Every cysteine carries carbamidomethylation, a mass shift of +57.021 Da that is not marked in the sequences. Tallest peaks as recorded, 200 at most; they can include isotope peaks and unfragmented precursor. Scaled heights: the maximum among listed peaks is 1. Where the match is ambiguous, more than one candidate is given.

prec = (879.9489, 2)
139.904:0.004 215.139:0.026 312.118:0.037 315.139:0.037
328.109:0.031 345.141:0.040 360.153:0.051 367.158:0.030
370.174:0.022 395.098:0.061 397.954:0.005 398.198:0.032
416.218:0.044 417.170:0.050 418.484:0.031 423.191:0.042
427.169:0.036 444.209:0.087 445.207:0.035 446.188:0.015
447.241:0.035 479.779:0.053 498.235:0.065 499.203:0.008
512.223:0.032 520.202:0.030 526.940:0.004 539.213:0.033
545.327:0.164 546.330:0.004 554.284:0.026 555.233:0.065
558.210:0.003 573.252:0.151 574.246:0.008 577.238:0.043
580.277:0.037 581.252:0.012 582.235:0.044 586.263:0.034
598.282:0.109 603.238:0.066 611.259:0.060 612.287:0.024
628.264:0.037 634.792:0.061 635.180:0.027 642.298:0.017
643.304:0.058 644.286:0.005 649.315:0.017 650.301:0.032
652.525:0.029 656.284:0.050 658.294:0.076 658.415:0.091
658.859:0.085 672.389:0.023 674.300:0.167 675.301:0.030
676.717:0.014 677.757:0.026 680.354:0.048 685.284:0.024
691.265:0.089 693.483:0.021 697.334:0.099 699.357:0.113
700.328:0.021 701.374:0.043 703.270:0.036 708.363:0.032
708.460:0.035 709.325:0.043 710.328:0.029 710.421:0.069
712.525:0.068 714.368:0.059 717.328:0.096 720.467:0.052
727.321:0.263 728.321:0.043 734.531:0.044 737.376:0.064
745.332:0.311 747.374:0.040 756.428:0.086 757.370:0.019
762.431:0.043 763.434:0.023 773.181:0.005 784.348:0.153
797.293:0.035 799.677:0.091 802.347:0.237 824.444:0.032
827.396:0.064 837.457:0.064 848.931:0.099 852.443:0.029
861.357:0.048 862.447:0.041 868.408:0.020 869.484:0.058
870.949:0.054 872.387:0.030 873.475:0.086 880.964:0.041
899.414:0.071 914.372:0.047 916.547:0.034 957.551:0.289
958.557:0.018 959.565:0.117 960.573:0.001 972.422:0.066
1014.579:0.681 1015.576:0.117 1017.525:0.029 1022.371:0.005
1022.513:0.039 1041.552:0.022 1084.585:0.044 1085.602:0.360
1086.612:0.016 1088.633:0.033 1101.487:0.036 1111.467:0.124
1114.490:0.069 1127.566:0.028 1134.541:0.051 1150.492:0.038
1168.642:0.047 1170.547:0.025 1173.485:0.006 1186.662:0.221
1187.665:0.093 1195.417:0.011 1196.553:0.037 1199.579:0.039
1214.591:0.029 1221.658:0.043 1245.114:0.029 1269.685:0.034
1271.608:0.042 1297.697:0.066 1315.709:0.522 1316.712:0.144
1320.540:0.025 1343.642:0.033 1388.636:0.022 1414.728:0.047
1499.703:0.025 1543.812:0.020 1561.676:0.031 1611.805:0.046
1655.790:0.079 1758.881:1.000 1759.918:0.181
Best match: SQEVETAGPTTIGDLIK
Chance of being right: 99%
Alternatives: none
Formula: C75H127N19O29 | Explained intensity: 44% | Order not shown by the fragments: S1-Q2, D14-L15, I16-K17
Labelled peaks: 545.327 is y5, 658.415 is y6, 957.551 is y9, 1014.579 is y10, 1085.602 is y11, 1186.662 is y12, 1315.709 is y13, 1543.812 is y15, 345.141 is b3, 444.209 is b4, 573.252 is b5, 674.300 is b6, 745.332 is b7, 802.347 is b8, 899.414 is b9, 1101.487 is b11, 1214.591 is b12, 1271.608 is b13, 1499.703 is b15, 1168.642 is y12-H2O, 1297.697 is y13-H2O, 328.109 is b3-NH3, 555.233 is b5-H2O, 656.284 is b6-H2O, 727.321 is b7-H2O, 784.348 is b8-H2O, 1196.553 is b12-H2O, 870.949 is precursor-H2O++, 215.139 is int(TI), 546.330 is y5 M+1, 675.301 is b6 M+1, 728.321 is b7-H2O M+1, 958.557 is y9 M+1, 1015.576 is y10 M+1, 1086.612 is y11 M+1, 1187.665 is y12 M+1, 1316.712 is y13 M+1

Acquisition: The protease used was trypsin. Data acquired on timsTOF Pro.